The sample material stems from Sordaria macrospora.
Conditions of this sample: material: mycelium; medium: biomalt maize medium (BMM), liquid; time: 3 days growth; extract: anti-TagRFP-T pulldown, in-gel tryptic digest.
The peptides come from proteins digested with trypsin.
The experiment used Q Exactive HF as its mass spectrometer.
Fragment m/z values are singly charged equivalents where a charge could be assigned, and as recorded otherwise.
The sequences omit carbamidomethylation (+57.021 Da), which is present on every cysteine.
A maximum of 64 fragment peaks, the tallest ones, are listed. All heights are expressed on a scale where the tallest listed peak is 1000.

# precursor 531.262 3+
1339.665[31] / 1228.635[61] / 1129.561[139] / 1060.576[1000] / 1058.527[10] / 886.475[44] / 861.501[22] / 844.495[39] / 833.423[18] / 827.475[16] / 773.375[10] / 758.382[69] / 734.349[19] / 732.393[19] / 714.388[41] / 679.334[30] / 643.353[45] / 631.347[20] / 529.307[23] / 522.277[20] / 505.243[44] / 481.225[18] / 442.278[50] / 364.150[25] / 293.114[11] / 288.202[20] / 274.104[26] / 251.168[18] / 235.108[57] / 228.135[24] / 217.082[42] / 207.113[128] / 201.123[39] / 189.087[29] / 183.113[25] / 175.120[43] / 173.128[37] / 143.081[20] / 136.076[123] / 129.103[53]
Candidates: {"AYEVAGDKDNSPVAR": "confident"}
Mods: none | Formula: C67H106N20O25 | Explained intensity: 36% | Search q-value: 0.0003 | Source protein: Curved DNA-binding protein (SMACR_01860, A0A8S8ZYR5) | Taxon: Sordaria macrospora | Residues whose order the peaks leave open: A1-Y2, G6-D7, P12-A14
Identified fragments: 136.076 [Imm-Y], 175.120 [y1], 207.113 [a2], 228.135 [int VAG], 235.108 [b2], 364.150 [b3], 442.278 [y4], 529.307 [y5], 643.353 [y6], 679.334 [y13++], 758.382 [y7], 886.475 [y8], 1058.527 [y10], 1129.561 [y11], 1228.635 [y12], 1339.665 [y13-H2O]